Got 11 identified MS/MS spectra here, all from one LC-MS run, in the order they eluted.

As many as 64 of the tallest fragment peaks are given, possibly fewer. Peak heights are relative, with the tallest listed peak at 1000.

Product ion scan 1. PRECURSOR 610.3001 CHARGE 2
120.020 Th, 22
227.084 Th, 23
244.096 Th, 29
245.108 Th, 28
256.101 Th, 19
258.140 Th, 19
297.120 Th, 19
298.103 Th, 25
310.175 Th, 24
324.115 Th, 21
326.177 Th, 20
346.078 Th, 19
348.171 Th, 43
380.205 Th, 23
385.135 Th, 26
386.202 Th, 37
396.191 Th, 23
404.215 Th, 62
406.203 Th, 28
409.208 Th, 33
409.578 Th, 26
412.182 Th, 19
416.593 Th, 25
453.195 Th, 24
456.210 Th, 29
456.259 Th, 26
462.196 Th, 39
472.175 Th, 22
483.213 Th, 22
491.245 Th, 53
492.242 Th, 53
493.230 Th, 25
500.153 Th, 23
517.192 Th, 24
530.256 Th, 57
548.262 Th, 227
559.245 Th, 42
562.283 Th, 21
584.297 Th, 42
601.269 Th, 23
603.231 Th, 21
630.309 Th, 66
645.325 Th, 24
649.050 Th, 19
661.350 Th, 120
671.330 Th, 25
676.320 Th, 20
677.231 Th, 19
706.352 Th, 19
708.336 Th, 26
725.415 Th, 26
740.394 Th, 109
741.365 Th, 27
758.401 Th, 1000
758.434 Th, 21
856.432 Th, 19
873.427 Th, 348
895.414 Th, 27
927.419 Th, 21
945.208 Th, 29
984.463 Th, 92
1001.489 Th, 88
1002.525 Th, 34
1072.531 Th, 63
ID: FAQDPLGSQEK
P(correct): 99%
Monoisotopic mass: 1218.5881 Da; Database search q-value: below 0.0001; Observed mass: 1218.586 Da
Peak identities: 258.140 [y2-18] | 386.202 [y3-18] | 404.215 [y3] | 412.182 [internal-AQDP] | 462.196 [b4] | 491.245 [y4] | 492.242 [y9-18^2+] | 530.256 [y5-18] | 548.262 [y5] | 559.245 [b5] | 661.350 [y6] | 740.394 [y7-18] | 741.365 [y7-17] | 758.401 [y7] | 873.427 [y8] | 927.419 [b9-17] | 984.463 [y9-17] | 1001.489 [y9] | 1072.531 [y10]

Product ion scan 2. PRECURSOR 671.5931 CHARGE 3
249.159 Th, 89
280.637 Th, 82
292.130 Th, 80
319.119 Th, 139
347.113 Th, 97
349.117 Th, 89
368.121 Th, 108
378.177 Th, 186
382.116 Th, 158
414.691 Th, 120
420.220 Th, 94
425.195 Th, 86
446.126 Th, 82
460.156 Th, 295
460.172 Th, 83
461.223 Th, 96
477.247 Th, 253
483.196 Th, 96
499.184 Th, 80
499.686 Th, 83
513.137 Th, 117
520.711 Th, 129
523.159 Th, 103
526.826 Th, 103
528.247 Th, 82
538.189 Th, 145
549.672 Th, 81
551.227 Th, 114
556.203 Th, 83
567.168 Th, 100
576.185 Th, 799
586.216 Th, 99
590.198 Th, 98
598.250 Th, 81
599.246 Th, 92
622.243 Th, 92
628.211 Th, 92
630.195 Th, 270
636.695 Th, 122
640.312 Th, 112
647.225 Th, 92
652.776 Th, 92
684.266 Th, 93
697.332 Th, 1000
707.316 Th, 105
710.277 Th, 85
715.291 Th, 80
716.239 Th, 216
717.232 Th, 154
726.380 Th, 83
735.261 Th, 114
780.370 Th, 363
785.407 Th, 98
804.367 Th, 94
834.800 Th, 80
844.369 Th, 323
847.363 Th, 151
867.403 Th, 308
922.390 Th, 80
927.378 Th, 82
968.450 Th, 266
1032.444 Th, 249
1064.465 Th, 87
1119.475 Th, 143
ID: C[Carbamidomethyl]WNDASC[Carbamidomethyl]STSM[Oxidation]GYVC[Carbamidomethyl]AK
P(correct): 99%
Monoisotopic mass: 2011.7533 Da; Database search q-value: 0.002; Observed mass: 2011.757 Da
Peak identities: 319.119 [a2] | 347.113 [b2] | 349.117 [internal-C[Carbamidomethyl]ST] | 378.177 [y3] | 477.247 [y4] | 576.185 [b4] | 630.195 [b5-17] | 640.312 [y5] | 647.225 [b5] | 697.332 [y6] | 710.277 [y13-18^2+] | 716.239 [b6-18] | 717.232 [b6-17] | 780.370 [y7-64] | 844.369 [y7] | 867.403 [y8-64] | 968.450 [y9-64] | 1032.444 [y9] | 1119.475 [y10]

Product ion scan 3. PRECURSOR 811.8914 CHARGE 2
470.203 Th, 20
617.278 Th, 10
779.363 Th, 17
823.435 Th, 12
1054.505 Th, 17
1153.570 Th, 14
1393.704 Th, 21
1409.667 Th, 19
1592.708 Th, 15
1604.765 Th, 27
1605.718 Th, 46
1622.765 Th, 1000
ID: NDRPLLNC[Carbamidomethyl]AVC[Carbamidomethyl]YK
P(correct): 90%
Monoisotopic mass: 1621.7705 Da; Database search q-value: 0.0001; Observed mass: 1621.768 Da
Peak identities: 470.203 [y3] | 823.435 [b7] | 1054.505 [b9] | 1153.570 [b10] | 1393.704 [y11] | 1622.765 [prec]

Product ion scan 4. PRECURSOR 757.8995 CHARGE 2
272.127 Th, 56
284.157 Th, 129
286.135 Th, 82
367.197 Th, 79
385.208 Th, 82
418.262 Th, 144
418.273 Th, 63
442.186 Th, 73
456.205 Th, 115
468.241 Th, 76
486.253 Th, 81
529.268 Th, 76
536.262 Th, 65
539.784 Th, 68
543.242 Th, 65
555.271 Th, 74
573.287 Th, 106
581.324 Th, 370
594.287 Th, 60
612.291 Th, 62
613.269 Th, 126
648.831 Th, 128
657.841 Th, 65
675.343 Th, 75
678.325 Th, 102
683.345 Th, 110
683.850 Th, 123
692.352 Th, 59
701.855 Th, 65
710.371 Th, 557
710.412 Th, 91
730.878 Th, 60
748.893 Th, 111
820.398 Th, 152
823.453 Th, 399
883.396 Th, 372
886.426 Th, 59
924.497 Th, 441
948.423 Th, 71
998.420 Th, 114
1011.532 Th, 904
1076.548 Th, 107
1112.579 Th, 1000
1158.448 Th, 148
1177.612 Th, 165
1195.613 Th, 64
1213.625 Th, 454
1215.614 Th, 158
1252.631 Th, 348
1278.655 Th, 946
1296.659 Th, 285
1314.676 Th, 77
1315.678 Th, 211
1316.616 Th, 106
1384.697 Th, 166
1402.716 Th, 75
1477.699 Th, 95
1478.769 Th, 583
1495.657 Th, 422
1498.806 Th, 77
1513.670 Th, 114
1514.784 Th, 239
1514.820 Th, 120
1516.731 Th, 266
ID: LSTTTSTLEYTAVK
P(correct): 99%
Monoisotopic mass: 1513.7876 Da; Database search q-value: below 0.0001; Observed mass: 1513.784 Da
Peak identities: 284.157 [b3-18] | 385.208 [b4-18] | 418.262 [y4] | 486.253 [b5-18] | 573.287 [b6-18] | 581.324 [y5] | 648.831 [y12-18^2+] | 657.841 [y12^2+] | 710.371 [y6] | 748.893 [prec-18^2+] | 823.453 [y7] | 924.497 [y8] | 1011.532 [y9] | 1112.579 [y10] | 1195.613 [y11-18] | 1213.625 [y11] | 1296.659 [y12-18] | 1314.676 [y12] | 1514.784 [prec]

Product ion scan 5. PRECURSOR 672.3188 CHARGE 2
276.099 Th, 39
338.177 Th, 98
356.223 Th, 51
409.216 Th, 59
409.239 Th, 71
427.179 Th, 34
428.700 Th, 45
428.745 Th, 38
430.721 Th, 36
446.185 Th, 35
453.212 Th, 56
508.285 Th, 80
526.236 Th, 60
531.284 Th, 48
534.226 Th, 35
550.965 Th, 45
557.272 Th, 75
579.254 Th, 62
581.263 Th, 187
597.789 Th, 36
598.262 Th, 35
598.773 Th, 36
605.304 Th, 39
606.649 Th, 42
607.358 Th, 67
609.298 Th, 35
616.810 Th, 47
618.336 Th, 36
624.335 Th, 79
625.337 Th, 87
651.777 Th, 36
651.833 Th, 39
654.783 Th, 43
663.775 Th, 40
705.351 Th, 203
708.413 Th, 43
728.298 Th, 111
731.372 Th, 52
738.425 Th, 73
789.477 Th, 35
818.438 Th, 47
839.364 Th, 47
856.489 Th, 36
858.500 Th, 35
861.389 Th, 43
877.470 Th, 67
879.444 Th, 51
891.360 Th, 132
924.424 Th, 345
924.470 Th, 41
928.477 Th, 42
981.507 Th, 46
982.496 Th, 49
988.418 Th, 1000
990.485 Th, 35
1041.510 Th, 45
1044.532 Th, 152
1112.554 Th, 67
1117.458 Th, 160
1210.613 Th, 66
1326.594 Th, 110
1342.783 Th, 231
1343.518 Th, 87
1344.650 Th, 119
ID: LLEPYM[Oxidation]QDYR
P(correct): 99%
Monoisotopic mass: 1342.6227 Da; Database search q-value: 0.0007; Observed mass: 1342.623 Da
Peak identities: 338.177 [y2] | 356.223 [b3] | 446.185 [y6^2+] | 453.212 [y3] | 581.263 [y4] | 728.298 [y5] | 891.360 [y6] | 924.424 [y7-64] | 988.418 [y7] | 1117.458 [y8]

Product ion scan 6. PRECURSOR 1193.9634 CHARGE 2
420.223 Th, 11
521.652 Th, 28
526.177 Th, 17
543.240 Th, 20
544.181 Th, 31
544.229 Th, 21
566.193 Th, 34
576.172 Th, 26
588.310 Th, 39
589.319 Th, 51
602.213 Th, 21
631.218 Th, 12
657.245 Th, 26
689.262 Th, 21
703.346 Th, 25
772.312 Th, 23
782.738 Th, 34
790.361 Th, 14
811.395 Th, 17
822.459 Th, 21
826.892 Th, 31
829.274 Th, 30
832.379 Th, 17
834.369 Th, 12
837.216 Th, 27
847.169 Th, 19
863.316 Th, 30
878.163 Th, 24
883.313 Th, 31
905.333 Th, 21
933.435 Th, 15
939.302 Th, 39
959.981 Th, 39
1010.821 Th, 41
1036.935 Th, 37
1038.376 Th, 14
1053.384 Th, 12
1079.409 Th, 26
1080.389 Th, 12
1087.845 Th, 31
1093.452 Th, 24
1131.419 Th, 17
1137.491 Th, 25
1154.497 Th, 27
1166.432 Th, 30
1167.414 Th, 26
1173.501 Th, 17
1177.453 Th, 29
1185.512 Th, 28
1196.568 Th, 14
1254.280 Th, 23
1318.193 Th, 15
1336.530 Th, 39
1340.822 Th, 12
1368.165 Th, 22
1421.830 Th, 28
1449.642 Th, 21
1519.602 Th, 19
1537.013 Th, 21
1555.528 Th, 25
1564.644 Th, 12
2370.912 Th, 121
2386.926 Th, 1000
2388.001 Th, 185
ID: DEESTC[Carbamidomethyl]TDINEC[Carbamidomethyl]TEDPALC[Carbamidomethyl]K
P(correct): 90%
Monoisotopic mass: 2385.9247 Da; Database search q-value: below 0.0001; Observed mass: 2385.912 Da
Peak identities: 420.223 [y3] | 544.181 [b5-18] | 588.310 [y5] | 703.346 [y6] | 832.379 [y7] | 933.435 [y8] | 1093.452 [y9] | 1336.530 [y11] | 1449.642 [y12] | 1555.528 [b13] | 1564.644 [y13]

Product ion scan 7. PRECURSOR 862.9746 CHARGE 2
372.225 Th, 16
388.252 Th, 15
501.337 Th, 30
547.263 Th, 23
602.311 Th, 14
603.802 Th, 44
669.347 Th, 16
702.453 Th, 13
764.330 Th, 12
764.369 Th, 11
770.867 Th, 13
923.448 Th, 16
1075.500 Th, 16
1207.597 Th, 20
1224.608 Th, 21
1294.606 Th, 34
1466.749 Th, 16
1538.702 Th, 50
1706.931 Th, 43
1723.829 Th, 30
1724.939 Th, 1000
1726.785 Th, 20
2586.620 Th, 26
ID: KGSVTEYSATSILQIK
P(correct): 90%
Monoisotopic mass: 1723.9356 Da; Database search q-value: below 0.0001; Source protein: Ig-like domain-containing protein (A0A8C2DK14); Observed mass: 1723.935 Da
Peak identities: 372.225 [b4] | 388.252 [y3] | 501.337 [y4] | 547.263 [b11-18^2+] | 602.311 [b6] | 603.802 [b12-18^2+] | 669.347 [b13^2+] | 923.448 [b9] | 1207.597 [b12-17] | 1224.608 [b12] | 1724.939 [prec]

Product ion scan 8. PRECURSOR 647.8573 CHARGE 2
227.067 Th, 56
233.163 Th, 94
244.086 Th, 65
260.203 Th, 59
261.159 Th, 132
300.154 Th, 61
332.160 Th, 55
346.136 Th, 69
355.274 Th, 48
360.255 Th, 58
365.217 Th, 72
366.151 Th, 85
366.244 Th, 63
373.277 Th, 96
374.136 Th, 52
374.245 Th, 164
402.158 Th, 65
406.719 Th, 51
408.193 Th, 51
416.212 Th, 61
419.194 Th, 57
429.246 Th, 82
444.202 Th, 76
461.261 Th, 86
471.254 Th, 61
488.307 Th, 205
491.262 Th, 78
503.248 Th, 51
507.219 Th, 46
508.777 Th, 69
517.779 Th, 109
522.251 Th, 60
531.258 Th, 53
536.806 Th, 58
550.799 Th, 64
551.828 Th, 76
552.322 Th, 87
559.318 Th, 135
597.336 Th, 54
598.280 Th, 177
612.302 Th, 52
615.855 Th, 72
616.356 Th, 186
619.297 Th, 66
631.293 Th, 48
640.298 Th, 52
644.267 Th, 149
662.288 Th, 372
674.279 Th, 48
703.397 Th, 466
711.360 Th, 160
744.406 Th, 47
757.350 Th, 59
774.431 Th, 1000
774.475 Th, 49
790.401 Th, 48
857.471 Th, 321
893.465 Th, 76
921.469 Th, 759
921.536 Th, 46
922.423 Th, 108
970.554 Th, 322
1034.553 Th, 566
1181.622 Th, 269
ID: LFLM[Oxidation]ASQDIIK
P(correct): 99%
Monoisotopic mass: 1293.7003 Da; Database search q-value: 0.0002; Observed mass: 1293.700 Da
Peak identities: 233.163 [a2] | 261.159 [b2] | 373.277 [y3] | 374.245 [b3] | 402.158 [internal-ASQD] | 408.193 [internal-FLM[Oxidation]] | 419.194 [internal-LM[Oxidation]AS] | 488.307 [y4] | 508.777 [y9-18^2+] | 517.779 [y9^2+] | 615.855 [prec-64^2+] | 703.397 [y6] | 774.431 [y7] | 857.471 [y8-64] | 921.469 [y8] | 922.423 [b8] | 970.554 [y9-64] | 1034.553 [y9] | 1181.622 [y10]

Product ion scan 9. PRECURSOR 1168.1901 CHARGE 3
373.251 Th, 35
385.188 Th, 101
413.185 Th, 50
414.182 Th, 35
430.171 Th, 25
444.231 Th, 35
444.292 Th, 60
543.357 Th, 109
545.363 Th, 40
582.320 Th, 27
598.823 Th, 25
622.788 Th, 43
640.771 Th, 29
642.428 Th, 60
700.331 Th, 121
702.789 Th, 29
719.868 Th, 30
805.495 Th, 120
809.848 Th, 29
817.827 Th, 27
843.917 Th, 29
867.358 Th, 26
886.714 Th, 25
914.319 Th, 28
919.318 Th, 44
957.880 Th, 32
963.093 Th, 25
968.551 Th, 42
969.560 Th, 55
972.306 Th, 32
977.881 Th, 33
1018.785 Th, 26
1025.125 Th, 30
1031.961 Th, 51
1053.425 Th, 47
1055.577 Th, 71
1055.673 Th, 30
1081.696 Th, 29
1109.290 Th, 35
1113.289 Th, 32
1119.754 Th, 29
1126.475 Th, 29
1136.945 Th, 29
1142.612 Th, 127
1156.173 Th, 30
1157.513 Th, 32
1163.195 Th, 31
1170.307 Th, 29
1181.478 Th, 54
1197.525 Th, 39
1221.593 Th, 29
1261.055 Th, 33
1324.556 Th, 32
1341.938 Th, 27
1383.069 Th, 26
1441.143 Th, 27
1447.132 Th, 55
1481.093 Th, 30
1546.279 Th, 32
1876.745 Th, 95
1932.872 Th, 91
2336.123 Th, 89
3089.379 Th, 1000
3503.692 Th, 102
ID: C[Carbamidomethyl]GLVPVMVEQSNQQSC[Carbamidomethyl]NDGGEASSYYVVAVVR
P(correct): 90%
Monoisotopic mass: 3501.5963 Da; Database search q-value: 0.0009; Observed mass: 3501.548 Da
Peak identities: 373.251 [y3] | 444.292 [y4] | 543.357 [y5] | 598.823 [y11-17^2+] | 642.428 [y6] | 719.868 [y14-18^2+] | 805.495 [y7] | 968.551 [y8] | 1055.577 [y9] | 1142.612 [y10] | 1932.872 [y18]

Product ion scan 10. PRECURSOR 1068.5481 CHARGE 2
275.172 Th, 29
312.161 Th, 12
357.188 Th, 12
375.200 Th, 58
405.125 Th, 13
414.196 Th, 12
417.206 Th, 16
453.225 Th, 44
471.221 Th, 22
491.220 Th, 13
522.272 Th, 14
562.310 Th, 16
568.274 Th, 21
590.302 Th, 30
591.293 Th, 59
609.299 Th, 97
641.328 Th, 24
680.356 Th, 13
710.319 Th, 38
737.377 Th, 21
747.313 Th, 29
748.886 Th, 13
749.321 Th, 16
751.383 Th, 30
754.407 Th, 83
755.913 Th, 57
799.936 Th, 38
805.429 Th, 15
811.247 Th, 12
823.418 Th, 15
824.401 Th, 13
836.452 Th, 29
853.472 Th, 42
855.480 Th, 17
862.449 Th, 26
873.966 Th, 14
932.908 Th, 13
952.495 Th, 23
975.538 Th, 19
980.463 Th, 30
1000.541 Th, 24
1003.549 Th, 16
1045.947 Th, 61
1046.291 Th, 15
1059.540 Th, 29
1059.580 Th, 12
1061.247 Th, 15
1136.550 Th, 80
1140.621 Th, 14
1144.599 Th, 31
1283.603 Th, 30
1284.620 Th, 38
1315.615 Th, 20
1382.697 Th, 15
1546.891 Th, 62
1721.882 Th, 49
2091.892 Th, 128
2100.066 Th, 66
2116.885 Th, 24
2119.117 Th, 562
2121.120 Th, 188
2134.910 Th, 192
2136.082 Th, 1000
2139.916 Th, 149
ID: QVDAGLGLVFGVNDAGAVFMR
P(correct): 90%
Monoisotopic mass: 2135.0834 Da; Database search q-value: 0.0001; Observed mass: 2135.082 Da
Peak identities: 414.196 [b4] | 453.225 [y3] | 471.221 [b5] | 641.328 [b7] | 680.356 [y6] | 737.377 [b8-17] | 751.383 [y7] | 754.407 [b8] | 836.452 [b9-17] | 853.472 [b9] | 980.463 [y9] | 1000.541 [b10] | 1059.540 [prec-18^2+] | 1136.550 [y11] | 1283.603 [y12] | 1382.697 [y13] | 2136.082 [prec]

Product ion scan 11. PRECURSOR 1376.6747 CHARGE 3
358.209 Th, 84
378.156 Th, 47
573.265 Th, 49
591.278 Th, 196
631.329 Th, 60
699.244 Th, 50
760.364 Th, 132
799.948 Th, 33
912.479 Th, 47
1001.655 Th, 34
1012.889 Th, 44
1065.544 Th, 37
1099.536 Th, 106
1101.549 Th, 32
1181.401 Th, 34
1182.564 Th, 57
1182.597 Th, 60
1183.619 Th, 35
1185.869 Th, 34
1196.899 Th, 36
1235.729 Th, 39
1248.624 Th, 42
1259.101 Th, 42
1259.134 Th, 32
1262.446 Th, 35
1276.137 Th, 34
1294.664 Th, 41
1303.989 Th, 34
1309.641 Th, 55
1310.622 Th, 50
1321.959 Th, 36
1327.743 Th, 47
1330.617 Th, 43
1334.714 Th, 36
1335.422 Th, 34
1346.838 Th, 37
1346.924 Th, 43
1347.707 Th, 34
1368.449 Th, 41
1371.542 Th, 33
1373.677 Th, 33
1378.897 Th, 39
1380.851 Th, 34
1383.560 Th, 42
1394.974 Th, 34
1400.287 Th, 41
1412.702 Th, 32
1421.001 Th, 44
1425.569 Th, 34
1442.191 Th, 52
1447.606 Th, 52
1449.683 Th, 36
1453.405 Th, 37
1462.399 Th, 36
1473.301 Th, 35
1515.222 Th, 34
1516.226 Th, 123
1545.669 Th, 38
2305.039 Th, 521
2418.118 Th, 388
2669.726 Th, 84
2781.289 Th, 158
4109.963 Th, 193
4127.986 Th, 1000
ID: SM[Oxidation]AALTPYAQVVVYTVLPSGEAVADSMNFPIEEC[Carbamidomethyl]LPNK
P(correct): 90%
Monoisotopic mass: 4126.9941 Da; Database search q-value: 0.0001; Source protein: Uncharacterized protein (A0A8C1MBU9); Observed mass: 4127.002 Da
Peak identities: 358.209 [y3] | 573.265 [b6-18] | 591.278 [b6] | 631.329 [y5] | 760.364 [y6] | 1099.536 [y9] | 1248.624 [b12] | 1259.101 [y23^2+] | 1309.641 [y24^2+] | 1347.707 [b13] | 2305.039 [y21] | 2418.118 [y22] | 2781.289 [y25] | 4127.986 [prec]

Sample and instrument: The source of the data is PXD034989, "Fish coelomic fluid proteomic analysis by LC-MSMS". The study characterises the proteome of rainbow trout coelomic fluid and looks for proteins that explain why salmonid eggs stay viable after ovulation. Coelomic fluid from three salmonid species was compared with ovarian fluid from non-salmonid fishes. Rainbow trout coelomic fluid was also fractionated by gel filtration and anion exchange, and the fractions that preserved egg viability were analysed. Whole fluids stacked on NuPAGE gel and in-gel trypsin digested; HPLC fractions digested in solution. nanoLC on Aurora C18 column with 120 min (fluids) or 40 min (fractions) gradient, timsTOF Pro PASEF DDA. Peptides were produced with trypsin as the protease. Spectra from timsTOF Pro.